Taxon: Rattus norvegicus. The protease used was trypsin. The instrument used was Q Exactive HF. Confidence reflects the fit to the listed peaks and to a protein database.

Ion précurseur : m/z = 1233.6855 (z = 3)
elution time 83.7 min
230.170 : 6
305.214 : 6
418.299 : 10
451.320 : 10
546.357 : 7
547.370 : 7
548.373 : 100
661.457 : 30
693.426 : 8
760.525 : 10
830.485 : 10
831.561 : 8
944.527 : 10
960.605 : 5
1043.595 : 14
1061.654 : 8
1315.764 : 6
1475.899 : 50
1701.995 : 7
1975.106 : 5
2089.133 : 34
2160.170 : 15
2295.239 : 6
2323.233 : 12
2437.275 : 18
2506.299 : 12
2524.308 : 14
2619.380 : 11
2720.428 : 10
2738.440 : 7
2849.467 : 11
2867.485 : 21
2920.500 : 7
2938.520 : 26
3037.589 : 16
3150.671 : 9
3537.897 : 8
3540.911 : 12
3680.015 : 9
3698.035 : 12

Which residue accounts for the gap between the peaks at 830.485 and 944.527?
Gap of 114.042 observed, consistent with residue mass 114.043 for asparagine (N).

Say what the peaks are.
305.214	intact tag
418.299	b1
451.320	y1
546.357	b2
548.373	y2
661.457	y3
693.426	b3
760.525	y4
830.485	b4
831.561	y5
944.527	b5
960.605	y6
1043.595	b6
1061.654	y7
1475.899	b7
1701.995	b9
1975.106	b11

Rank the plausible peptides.
  [TMTpro]-IQFHNVK[TMTpro]PEC[Carbamidomethyl]LDAYNSLTEAVLPK[TMTpro] 0.99

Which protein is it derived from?
Nipsnap homolog 1 (Nipsnap1, A0A8I6ALY8), residues 104 to 127.

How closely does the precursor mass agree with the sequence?
Calc. m/z 1233.6847, error +0.6 ppm.

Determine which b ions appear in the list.
b1, b2, b3, b4, b5, b6, b7, b9 and b11.

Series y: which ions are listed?
y1, y2, y3, y4, y5, y6 and y7.